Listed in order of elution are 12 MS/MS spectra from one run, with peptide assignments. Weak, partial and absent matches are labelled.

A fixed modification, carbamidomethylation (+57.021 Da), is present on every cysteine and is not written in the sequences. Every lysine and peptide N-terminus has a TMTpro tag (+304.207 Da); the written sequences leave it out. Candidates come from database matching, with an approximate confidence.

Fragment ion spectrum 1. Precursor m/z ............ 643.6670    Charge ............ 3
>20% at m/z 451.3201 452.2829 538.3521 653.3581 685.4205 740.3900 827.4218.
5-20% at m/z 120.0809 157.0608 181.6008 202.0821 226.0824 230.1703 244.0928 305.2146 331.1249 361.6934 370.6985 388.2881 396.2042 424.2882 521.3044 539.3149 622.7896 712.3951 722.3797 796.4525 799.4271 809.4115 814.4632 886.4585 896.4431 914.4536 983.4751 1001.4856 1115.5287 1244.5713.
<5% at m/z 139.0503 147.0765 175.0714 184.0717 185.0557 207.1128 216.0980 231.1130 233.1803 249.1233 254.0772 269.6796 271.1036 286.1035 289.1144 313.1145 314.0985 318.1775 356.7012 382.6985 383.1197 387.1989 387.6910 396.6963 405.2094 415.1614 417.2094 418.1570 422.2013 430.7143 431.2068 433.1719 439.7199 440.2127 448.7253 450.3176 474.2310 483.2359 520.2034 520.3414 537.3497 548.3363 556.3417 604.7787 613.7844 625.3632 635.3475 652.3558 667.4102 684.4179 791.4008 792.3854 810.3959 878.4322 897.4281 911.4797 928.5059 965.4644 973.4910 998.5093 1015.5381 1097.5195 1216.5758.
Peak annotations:
y1 +K	451.3201
y2 +S	538.3521
y2++	269.6796
y3 +F	685.4205
y4 +E	814.4632
y5 +N	928.5059
y6 +S	1015.5381
b1 +F	452.2829
b2 +S	539.3149
b3 +N	653.3581
b4 +S	740.3900
b5 +S	827.4218
b6 +S	914.4536
b7 +S	1001.4856
b8 +N	1115.5287
b9 +E	1244.5713
y2-H2O	520.3414
y3-H2O	667.4102
y4-H2O	796.4525
y5-NH3	911.4797
y6-NH3	998.5093
b2-H2O	521.3044
b3-H2O	635.3475
b4-H2O	722.3797
b5-H2O	809.4115
b5-NH3	810.3959
b6-H2O	896.4431
b6-NH3	897.4281
b7-H2O	983.4751
b8-H2O	1097.5195
a1	424.2882
a3	625.3632
a4	712.3951
a5	799.4271
a6	886.4585
a7	973.4910
a9	1216.5758
SS-CO internal	147.0765
SS-H2O internal	157.0608
SS internal	175.0714
SN-H2O internal	184.0717
SN internal	202.0821
NE-CO internal	216.0980
NE-H2O internal	226.0824
NE internal	244.0928
SNS-H2O internal	271.1036
SNS internal	289.1144
SNE-H2O internal	313.1145
SNE internal	331.1249
SSNE internal	418.1570
Imm-F	120.0809
whole tag	305.2146
Best candidate: FSNSSSSNEFSK
Estimated confidence: 99%
Other contenders: none found

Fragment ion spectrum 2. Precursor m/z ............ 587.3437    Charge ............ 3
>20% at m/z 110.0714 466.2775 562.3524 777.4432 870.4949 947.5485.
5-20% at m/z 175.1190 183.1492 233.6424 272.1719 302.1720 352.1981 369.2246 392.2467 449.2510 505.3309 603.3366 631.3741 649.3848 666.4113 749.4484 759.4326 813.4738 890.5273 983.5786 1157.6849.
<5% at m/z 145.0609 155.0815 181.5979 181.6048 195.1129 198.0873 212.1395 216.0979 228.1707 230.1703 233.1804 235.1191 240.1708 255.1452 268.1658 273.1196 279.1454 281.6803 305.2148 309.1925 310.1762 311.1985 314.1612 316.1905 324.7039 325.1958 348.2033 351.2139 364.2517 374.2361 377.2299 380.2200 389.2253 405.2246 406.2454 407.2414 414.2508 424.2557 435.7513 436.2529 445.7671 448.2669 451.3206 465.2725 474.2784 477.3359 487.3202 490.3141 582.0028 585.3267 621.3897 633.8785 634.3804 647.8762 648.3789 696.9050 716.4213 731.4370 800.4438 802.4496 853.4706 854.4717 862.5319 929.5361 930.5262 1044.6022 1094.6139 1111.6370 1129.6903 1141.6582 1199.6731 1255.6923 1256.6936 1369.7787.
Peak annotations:
y8	813.4738
y9 +G	870.4949
y10 +I	983.5786
b6	777.4432
b7 +I	890.5273
b8 +G	947.5485
b6-H2O	759.4326
b8-H2O	929.5361
a6	749.4484
a7	862.5319
whole tag	305.2148
Best candidate: IGTSGGIGLEPGSVVI
Estimated confidence: 55%
Other contenders: none found

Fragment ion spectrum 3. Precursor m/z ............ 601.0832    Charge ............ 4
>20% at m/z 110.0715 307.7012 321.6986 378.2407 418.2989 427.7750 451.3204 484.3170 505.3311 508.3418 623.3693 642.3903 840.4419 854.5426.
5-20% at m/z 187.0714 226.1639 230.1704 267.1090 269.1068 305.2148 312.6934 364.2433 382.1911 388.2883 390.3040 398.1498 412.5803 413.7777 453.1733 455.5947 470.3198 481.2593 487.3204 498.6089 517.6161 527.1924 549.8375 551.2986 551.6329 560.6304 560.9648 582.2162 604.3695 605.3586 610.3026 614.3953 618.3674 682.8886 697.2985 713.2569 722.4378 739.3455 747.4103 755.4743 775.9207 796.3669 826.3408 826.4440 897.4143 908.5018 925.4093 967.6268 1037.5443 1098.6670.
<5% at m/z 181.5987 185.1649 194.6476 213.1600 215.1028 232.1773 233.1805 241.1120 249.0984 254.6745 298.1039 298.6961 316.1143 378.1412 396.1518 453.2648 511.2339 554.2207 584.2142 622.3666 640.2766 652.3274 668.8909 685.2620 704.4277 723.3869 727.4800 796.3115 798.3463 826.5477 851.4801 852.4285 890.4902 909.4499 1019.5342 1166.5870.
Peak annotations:
y1 +K	451.3204
y1++	226.1639
y2 +Y	614.3953
y2++	307.7012
y3 +I	727.4800
y3++	364.2433
y7++	618.3674
y8++ +E	682.8886
Best candidate: SGTTWISEVVYM(+15.99)IYK
Estimated confidence: 75%
Other contenders: none found

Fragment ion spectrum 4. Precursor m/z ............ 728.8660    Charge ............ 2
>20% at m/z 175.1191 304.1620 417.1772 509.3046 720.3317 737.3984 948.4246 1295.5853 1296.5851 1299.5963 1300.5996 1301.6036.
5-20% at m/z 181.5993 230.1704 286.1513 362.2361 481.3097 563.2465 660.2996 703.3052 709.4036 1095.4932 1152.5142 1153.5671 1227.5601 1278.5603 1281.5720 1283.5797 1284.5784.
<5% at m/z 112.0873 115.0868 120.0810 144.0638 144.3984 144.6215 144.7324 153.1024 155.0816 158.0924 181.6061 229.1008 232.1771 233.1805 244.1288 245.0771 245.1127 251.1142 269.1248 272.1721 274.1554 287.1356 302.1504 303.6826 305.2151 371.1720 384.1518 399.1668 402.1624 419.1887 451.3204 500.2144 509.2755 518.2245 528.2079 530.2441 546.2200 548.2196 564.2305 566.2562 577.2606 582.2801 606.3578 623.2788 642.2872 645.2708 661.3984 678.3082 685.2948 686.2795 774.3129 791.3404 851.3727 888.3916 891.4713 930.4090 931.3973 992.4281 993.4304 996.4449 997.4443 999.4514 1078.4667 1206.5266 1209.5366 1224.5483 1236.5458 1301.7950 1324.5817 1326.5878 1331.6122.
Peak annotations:
y1 +R	175.1191
y2 +E	304.1620
y3 +D	419.1887
y4 +F	566.2562
y5 +G	623.2788
y6 +P	720.3317
y7 +M	851.3727
y8 +P	948.4246
y9 +F	1095.4932
b1 +G	362.2361
b2 +F	509.3046
b3 +P	606.3578
b4 +M	737.3984
b6 +PG	891.4713
b8 +FD	1153.5671
y1-NH3	158.0924
y2-H2O	286.1513
y2-NH3	287.1356
y3-NH3	402.1624
y6-NH3	703.3052
y8-H2O	930.4090
y8-NH3	931.3973
y9-NH3	1078.4667
a2	481.3097
a4	709.4036
PG internal	155.0816
PM internal	229.1008
DE internal	245.0771
PGF internal	302.1504
PGFD internal	417.1772
PMPGF internal	530.2441
PGFDE internal	546.2200
PMPGFD internal	645.2708
Imm-R-NH3	112.0873
Imm-F	120.0810
whole tag	305.2151
Best candidate: GFPMPGFDER
Estimated confidence: 99%
Other contenders: none found

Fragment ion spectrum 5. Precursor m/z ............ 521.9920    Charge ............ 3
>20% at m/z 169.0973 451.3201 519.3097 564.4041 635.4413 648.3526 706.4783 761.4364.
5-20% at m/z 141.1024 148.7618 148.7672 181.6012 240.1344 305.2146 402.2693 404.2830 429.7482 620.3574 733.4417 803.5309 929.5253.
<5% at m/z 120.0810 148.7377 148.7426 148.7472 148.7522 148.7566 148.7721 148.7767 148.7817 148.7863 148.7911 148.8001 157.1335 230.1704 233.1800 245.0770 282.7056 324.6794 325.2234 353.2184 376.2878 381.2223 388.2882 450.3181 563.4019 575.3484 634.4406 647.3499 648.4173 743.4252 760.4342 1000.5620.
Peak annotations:
y1 +K	451.3201
y2 +L	564.4041
y2++	282.7056
y3 +A	635.4413
y4 +A	706.4783
y5 +P	803.5309
y5++	402.2693
b1 +V	404.2830
b2 +D	519.3097
b3 +E	648.3526
b4 +L	761.4364
b6 +PA	929.5253
b7 +A	1000.5620
b4-H2O	743.4252
a1	376.2878
a3	620.3574
a4	733.4417
PA-CO internal	141.1024
PA internal	169.0973
PAA internal	240.1344
DE internal	245.0770
LPAA internal	353.2184
whole tag	305.2146
Best candidate: VDELPAALK
Estimated confidence: 99%
Other contenders: none found

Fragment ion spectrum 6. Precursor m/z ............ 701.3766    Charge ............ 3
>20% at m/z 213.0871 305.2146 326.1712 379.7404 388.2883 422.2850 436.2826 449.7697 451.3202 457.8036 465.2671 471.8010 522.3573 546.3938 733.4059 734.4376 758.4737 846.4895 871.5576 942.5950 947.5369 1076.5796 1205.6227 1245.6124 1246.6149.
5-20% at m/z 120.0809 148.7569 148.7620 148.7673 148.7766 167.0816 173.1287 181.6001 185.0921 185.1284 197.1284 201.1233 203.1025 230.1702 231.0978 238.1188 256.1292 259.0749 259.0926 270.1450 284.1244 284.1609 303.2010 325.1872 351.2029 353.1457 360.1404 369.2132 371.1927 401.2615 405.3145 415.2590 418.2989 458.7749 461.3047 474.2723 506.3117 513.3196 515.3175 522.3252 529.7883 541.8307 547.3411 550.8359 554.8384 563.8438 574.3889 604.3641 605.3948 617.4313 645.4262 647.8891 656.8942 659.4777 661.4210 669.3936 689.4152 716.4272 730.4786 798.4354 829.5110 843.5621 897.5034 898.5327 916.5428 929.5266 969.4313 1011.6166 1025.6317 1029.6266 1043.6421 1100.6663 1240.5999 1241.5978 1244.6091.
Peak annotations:
y1 +K	451.3202
y2 +A	522.3573
y3 +M(+15.99)	669.3936
y4 +E	798.4354
y5 +V	897.5034
b1 +L	418.2989
b2 +E	547.3411
b3 +G	604.3641
b4 +E	733.4059
b5 +L	846.4895
b6 +T	947.5369
b7 +E	1076.5796
b8 +E	1205.6227
y3-CH4SO	605.3948
y4-CH4SO	734.4376
b6-H2O	929.5266
TEE internal	360.1404
whole tag	305.2146
Best candidate: LEGELTEEVEM(+15.99)AK
Estimated confidence: 99%
Other contenders: none found

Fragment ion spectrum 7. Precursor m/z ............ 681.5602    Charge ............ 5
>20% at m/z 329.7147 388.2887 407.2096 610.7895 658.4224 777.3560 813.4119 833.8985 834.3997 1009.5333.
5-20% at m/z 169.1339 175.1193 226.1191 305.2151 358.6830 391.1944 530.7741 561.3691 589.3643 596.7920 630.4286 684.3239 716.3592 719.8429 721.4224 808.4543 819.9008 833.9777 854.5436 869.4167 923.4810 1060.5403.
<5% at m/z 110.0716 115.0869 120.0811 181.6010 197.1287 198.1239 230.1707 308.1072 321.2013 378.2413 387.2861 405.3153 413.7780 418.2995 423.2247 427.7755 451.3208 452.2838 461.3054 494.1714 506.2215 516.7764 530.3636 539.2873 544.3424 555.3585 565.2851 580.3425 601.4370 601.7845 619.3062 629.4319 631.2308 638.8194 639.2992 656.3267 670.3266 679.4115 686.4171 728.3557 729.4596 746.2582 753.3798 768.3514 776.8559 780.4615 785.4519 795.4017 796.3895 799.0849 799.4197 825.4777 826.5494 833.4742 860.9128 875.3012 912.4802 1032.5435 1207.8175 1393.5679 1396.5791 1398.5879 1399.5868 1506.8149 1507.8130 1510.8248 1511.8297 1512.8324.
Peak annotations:
y1 +R	175.1193
y3 +TD	391.1944
y4 +D	506.2215
y5 +L	619.3062
y6 +P	716.3592
y6++	358.6830
y7 +P	813.4119
y7++	407.2096
y8 +V	912.4802
y9 +P	1009.5333
y10++ +K	721.4224
y11++ +Q	785.4519
y12++ +P	833.9777
b1 +F	452.2838
b2 +Q	580.3425
b3 +V	679.4115
b4 +E	808.4543
b5 +D	923.4810
b6 +H	1060.5403
b6++	530.7741
b7++ +C	610.7895
b8++ +F	684.3239
b9++ +A	719.8429
b10++ +D	777.3560
b11++ +L	833.8985
b12++ +A	869.4167
b15+++ +PQK	799.0849
y7-H2O	795.4017
y7-NH3	796.3895
b7-H2O++	601.7845
b10-H2O++	768.3514
a4	780.4615
a6	1032.5435
PV-CO internal	169.1339
PV internal	197.1287
PQ-CO internal	198.1239
PQ internal	226.1191
CF internal	308.1072
PPLD internal	423.2247
CFAD internal	494.1714
KP internal	530.3636
QK internal	561.3691
KPV internal	629.4319
PPLDTD internal	639.2992
PQK internal	658.4224
APQK internal	729.4596
PQKPV internal	854.5436
Imm-H	110.0716
Imm-F	120.0811
whole tag	305.2151
b15+++ 13C	799.4197
b11++ 13C	834.3997
Best candidate: FQVEDHCFADLAPQKPVPPLDTDR
Estimated confidence: 99%
Other contenders: none found

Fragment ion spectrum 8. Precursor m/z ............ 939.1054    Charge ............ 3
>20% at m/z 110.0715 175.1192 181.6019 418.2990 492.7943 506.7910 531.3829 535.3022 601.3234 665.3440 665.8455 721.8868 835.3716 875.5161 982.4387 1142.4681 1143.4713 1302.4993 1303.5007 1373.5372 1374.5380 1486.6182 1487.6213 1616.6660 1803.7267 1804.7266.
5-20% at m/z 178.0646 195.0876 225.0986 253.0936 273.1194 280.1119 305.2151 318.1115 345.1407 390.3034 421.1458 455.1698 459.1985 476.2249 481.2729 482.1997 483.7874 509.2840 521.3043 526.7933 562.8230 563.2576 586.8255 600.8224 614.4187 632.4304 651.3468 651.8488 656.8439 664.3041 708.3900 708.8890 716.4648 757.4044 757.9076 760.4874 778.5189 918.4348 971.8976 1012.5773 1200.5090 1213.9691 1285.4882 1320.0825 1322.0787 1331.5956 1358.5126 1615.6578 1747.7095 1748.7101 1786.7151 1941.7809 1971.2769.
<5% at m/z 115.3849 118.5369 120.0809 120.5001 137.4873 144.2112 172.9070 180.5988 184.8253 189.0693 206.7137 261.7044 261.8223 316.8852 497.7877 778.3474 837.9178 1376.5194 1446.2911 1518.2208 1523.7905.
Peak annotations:
y1 +R	175.1192
y3 +WD	476.2249
y4 +S	563.2576
y5 +T	664.3041
y6 +N	778.3474
y7 +G	835.3716
y8 +F	982.4387
y9 +C	1142.4681
y10 +C	1302.4993
y11 +A	1373.5372
y12 +L	1486.6182
y13 +E	1615.6578
y15 +GM	1803.7267
b1 +I	418.2990
b2 +L	531.3829
b3 +T	632.4304
b4 +Q	760.4874
b5 +D	875.5161
b6 +H	1012.5773
b6++	506.7910
b7++ +G	535.3022
b8++ +M	600.8224
b9++ +E	665.3440
b10++ +L	721.8868
b11++ +A	757.4044
y2-NH3	273.1194
y3-NH3	459.1985
y15-NH3	1786.7151
b3-H2O	614.4187
b6-H2O++	497.7877
b7-NH3++	526.7933
a1	390.3034
GM internal	189.0693
HG internal	195.0876
DH-CO internal	225.0986
DH internal	253.0936
GME internal	318.1115
TQD internal	345.1407
HGME internal	455.1698
TQDH internal	482.1997
Imm-H	110.0715
Imm-F	120.0809
whole tag	305.2151
b8++ 13C	601.3234
b9++ 13C	665.8455
b11++ 13C	757.9076
y9 13C	1143.4713
y10 13C	1303.5007
y11 13C	1374.5380
y12 13C	1487.6213
y13 13C	1616.6660
y15 13C	1804.7266
Best candidate: ILTQDHGMELACCFGNTSWDR
Estimated confidence: 99%
Other contenders: none found

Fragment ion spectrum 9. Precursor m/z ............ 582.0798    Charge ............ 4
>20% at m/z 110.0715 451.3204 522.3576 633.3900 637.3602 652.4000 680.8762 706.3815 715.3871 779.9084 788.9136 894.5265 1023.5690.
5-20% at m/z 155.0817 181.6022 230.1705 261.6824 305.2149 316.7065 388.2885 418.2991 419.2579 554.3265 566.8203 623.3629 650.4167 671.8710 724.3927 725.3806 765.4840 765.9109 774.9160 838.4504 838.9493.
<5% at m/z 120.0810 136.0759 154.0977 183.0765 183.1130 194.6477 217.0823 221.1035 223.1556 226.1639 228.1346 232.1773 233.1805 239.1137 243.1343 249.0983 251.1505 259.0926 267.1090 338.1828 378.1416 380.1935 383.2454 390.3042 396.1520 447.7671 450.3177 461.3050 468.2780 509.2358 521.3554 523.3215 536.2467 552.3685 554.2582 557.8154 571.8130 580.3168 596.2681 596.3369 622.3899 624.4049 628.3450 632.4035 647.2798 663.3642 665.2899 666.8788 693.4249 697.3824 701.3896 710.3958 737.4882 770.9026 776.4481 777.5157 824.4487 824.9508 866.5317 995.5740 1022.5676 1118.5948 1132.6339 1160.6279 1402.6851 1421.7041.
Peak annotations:
y1 +K	451.3204
y1++	226.1639
y2 +A	522.3576
y2++	261.6824
y3 +Q	650.4167
b1 +L	418.2991
b3 +YA	652.4000
b4 +L	765.4840
b5 +E	894.5265
b6 +E	1023.5690
b7 +H	1160.6279
b8++ +L	637.3602
b9++ +S	680.8762
b10++ +S	724.3927
b11++ +E	788.9136
b12++ +V	838.4504
y3-H2O	632.4035
y3-NH3	633.3900
b7-H2O++	571.8130
b9-H2O++	671.8710
b10-H2O++	715.3871
b11-H2O++	779.9084
a1	390.3042
a3	624.4049
a4	737.4882
a5	866.5317
a6	995.5740
a7	1132.6339
SE internal	217.0823
HL-CO internal	223.1556
VQ internal	228.1346
EH-CO internal	239.1137
LE internal	243.1343
EH-H2O internal	249.0983
HL internal	251.1505
EE internal	259.0926
EH internal	267.1090
HLS internal	338.1828
EEH-H2O internal	378.1416
EHL internal	380.1935
EEH internal	396.1520
LEEH internal	509.2358
Imm-H	110.0715
Imm-Y	136.0759
whole tag	305.2149
b12++ 13C	838.9493
Best candidate: LYALEEHLSSEVQAK
Estimated confidence: 99%
Other contenders: none found

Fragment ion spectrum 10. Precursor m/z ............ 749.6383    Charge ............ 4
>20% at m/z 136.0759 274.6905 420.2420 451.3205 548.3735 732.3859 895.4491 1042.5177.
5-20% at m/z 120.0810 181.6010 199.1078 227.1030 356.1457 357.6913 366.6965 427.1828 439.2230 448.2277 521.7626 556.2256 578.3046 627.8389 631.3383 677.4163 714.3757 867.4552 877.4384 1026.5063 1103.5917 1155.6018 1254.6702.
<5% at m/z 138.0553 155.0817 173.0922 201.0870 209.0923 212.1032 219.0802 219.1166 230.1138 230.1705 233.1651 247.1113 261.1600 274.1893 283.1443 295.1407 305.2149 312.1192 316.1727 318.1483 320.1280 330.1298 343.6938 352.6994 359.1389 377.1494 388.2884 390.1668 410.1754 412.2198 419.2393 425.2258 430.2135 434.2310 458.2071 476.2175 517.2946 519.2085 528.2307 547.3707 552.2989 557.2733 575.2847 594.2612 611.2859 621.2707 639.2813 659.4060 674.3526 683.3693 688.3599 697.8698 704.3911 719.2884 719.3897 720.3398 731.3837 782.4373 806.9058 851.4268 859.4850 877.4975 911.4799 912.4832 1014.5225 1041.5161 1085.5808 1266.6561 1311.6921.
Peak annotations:
y1 +K	451.3205
y2 +P	548.3735
y2++	274.6905
y3 +E	677.4163
y5 +EA	877.4975
y7 +PE	1103.5917
y7++	552.2989
y8 +Y	1266.6561
y9++ +V	683.3693
b1 +D	420.2420
b2 +P	517.2946
b3 +N	631.3383
b4 +T	732.3859
b5 +Y	895.4491
b6 +F	1042.5177
b7 +I	1155.6018
b8 +V	1254.6702
b9 +G	1311.6921
y3-H2O	659.4060
y5-H2O	859.4850
y7-H2O	1085.5808
b4-H2O	714.3757
b5-H2O	877.4384
a4	704.3911
a5	867.4552
a6	1014.5225
TA-H2O internal	155.0817
TA internal	173.0922
PE-CO internal	199.1078
EA internal	201.0870
PE-H2O internal	209.0923
PN internal	212.1032
AM(+15.99) internal	219.0802
M(+15.99)V-CO internal	219.1166
PE internal	227.1030
GTA internal	230.1138
FI-CO internal	233.1651
M(+15.99)V internal	247.1113
FI internal	261.1600
EEA-H2O internal	312.1192
AM(+15.99)V internal	318.1483
TAM(+15.99) internal	320.1280
EEA internal	330.1298
PEE internal	356.1457
GTAM(+15.99) internal	377.1494
YPE internal	390.1668
M(+15.99)VY internal	410.1754
PEEA internal	427.1828
PNTY internal	476.2175
YPEE internal	519.2085
PEEAE internal	556.2256
Imm-F	120.0810
Imm-Y	136.0759
whole tag	305.2149
Best candidate: DPNTYFIVGTAM(+15.99)VYPEEAEPK
Estimated confidence: 99%
Other contenders: none found

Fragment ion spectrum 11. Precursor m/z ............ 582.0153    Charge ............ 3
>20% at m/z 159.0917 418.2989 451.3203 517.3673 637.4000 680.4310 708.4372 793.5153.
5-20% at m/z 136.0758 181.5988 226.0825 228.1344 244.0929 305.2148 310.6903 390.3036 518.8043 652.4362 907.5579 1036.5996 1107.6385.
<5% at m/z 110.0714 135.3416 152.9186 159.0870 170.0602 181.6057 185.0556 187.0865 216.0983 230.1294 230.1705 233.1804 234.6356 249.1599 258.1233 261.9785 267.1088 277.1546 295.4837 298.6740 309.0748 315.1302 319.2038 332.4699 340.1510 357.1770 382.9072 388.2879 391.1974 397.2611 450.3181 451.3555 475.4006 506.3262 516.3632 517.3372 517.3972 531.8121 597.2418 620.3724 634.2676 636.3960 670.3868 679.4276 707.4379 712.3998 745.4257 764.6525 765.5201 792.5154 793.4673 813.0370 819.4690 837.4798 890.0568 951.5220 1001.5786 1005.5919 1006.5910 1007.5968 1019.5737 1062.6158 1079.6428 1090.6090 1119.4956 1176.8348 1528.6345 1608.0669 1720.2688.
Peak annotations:
y1 +K	451.3203
y2 +W	637.4000
y2++	319.2038
y3 +A	708.4372
y4 +E	837.4798
y5 +N	951.5220
b1 +L	418.2989
b2 +V	517.3673
b3 +Y	680.4310
b4 +L	793.5153
b5 +N	907.5579
b6 +E	1036.5996
b7 +A	1107.6385
y2-NH3	620.3724
y2-NH3++	310.6903
y4-H2O	819.4690
b6-NH3	1019.5737
b7-NH3	1090.6090
a1	390.3036
a3	652.4362
a4	765.5201
a7	1079.6428
NE-CO internal	216.0983
NE-H2O internal	226.0825
LN internal	228.1344
AW-CO internal	230.1294
NE internal	244.0929
YL-CO internal	249.1599
AW internal	258.1233
YL internal	277.1546
NEA internal	315.1302
LNE internal	357.1770
YLN internal	391.1974
Imm-Y	136.0758
Imm-W	159.0917
whole tag	305.2148
Best candidate: LVYLNEAWK
Estimated confidence: 99%
Other contenders: none found

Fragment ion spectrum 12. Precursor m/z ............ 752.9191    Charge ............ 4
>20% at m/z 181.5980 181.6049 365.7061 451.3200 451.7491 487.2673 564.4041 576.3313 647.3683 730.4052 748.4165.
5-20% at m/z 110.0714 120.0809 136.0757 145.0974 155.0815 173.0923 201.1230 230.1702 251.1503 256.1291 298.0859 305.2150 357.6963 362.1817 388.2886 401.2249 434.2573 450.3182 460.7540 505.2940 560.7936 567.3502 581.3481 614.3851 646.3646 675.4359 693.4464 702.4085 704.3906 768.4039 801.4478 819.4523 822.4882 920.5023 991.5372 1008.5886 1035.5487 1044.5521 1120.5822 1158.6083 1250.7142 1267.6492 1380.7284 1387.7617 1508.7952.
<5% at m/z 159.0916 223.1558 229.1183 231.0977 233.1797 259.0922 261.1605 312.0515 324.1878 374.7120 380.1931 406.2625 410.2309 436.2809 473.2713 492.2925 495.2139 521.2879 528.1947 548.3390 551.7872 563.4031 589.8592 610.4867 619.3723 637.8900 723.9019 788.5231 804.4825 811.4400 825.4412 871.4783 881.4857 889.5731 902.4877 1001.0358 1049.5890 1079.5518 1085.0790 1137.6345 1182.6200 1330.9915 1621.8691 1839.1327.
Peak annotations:
y1 +K	451.3200
y2 +L	564.4041
y3 +E	693.4464
y4 +E	822.4882
y6 +SV	1008.5886
y7 +E	1137.6345
y8 +L	1250.7142
b1 +E	434.2573
b2 +A	505.2940
b3 +A	576.3313
b4 +A	647.3683
b5 +T	748.4165
b6 +A	819.4523
b7 +T	920.5023
b8 +A	991.5372
b9 +E	1120.5822
b10 +F	1267.6492
b11 +L	1380.7284
b12 +Q	1508.7952
b13 +L	1621.8691
b16++ +HLE	1001.0358
b17++ +S	1044.5521
b19++ +VE	1158.6083
y3-H2O	675.4359
y4-H2O	804.4825
b5-H2O	730.4052
b6-H2O	801.4478
b7-H2O	902.4877
b17-H2O++	1035.5487
b18-H2O++	1085.0790
a1	406.2625
a3	548.3390
a4	619.3723
AT-CO internal	145.0974
AT-H2O internal	155.0815
AT internal	173.0923
VE-CO internal	201.1230
LH-CO internal	223.1558
VE internal	229.1183
EE-CO internal	231.0977
LH internal	251.1503
EE internal	259.0922
FL internal	261.1605
HLE-H2O internal	362.1817
HLE internal	380.1931
LQLH internal	492.2925
Imm-H	110.0714
Imm-F	120.0809
whole tag	305.2150
Best candidate: EAAATATAEFLQLHLESVEELK
Estimated confidence: 99%
Other contenders: none found

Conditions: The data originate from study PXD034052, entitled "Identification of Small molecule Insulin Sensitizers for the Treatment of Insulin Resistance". Source organism: Mus musculus. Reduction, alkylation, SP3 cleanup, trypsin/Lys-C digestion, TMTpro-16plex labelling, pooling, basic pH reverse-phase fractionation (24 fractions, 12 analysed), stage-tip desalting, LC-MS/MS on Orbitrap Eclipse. Experimental condition: multiplex: pooled TMTpro-16plex channels of mixed experimental conditions. The digest was prepared with trypsin. These are HCD spectra acquired on Orbitrap Eclipse.